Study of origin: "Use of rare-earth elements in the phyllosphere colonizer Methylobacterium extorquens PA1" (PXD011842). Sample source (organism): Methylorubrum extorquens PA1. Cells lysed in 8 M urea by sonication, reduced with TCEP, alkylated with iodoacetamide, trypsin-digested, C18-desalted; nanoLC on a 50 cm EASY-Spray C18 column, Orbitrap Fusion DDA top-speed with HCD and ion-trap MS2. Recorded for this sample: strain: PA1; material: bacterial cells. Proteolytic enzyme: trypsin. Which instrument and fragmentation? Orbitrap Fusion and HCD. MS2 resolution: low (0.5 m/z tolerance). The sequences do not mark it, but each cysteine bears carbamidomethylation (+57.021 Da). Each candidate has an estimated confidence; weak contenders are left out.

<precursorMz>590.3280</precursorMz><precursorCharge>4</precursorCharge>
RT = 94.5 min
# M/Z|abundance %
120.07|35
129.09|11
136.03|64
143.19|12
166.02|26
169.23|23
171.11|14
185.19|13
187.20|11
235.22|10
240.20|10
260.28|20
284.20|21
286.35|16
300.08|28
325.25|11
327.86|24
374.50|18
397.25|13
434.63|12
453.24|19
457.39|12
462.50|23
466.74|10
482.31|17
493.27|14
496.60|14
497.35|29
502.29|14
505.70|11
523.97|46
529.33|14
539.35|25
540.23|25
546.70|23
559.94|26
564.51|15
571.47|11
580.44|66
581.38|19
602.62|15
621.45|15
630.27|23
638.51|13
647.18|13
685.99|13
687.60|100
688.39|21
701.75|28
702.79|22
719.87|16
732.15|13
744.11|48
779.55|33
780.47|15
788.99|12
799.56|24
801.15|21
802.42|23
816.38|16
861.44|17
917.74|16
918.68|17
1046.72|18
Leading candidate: VGVPADVYAIDVLTTQIEQAKK (fairly high, 90%)
Chemical formula: C106H176N26O34 | Share of listed intensity explained: 34% | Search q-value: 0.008 | Species: Methylorubrum extorquens | Order taken from the database: V1-D6, T14-K22
Peak identities:
  687.60 y12++
  580.44 y10++
  136.03 imm Y
  744.11 y13++
  523.97 y9++
  779.55 y14++
  539.35 b6
  630.27 y11++
  1046.72 y9
  861.44 y15++
  638.51 b7
  129.09 a2 or y1-H2O